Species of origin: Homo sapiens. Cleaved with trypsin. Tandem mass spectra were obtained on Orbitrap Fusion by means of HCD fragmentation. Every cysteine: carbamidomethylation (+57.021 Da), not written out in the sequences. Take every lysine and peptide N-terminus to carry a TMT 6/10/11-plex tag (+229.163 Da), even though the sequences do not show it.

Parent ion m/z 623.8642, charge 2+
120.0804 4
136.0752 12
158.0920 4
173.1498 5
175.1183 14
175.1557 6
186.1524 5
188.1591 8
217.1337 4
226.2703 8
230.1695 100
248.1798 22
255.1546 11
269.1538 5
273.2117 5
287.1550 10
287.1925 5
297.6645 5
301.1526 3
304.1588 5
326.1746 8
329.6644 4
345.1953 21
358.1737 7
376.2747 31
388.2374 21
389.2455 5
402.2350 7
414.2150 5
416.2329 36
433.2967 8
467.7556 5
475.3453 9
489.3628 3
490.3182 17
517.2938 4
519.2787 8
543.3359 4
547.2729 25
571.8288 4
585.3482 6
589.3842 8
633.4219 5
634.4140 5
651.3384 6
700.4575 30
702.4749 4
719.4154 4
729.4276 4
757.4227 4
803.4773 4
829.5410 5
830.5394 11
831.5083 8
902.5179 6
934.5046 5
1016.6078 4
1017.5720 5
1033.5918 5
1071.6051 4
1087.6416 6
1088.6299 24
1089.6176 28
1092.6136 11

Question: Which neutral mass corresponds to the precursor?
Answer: Mass (neutral) 1245.714 Da, computed as (m/z − 1.00728) × 2.

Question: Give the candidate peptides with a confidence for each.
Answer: DAMPINK
Confidence: 98%

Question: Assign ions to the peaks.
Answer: 376.2747 y1, 490.3182 y2, 700.4575 y4, 831.5083 y5, 902.5179 y6, 345.1953 b1, 416.2329 b2, 547.2729 b3, 757.4227 b5, 388.2374 a2, 519.2787 a3, 230.1695 tag ion

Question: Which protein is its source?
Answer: ATP-dependent zinc metalloprotease YME1L1 (YME1L1, Q96TA2), residues 612 to 618.